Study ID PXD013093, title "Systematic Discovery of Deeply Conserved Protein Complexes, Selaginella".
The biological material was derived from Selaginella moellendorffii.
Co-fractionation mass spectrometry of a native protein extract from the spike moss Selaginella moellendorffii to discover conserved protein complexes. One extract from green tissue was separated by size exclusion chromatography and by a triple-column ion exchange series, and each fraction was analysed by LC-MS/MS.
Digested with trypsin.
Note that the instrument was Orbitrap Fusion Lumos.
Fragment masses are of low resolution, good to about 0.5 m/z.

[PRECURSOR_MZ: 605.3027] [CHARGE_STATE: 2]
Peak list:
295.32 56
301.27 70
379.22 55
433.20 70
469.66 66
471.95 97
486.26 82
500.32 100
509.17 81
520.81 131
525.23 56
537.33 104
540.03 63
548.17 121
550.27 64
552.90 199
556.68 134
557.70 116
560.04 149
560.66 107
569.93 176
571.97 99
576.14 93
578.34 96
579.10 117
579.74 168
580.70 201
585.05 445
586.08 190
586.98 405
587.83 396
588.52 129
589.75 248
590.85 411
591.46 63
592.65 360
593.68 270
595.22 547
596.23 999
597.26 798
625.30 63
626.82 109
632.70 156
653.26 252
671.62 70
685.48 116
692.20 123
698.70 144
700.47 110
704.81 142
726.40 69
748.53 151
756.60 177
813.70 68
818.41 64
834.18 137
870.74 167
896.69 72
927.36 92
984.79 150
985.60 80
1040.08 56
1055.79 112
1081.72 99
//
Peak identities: 596.23 = prec-H2O++, 756.60 = y10, 870.74 = y12, 984.79 = y14, 685.48 = y9, 1055.79 = y15, 500.32 = y6, 985.60 = y14 13C, 301.27 = y3, 813.70 = y11
Best candidate: PGAGGGGAGAGAGAGPK
Posterior probability: 0.98
Next best: nothing close
Calculated monoisotopic mass: 1208.5898 Da
Matched intensity: 19%
Bonds covered: 8 of 16
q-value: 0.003
Precursor neutral mass: 1208.591 Da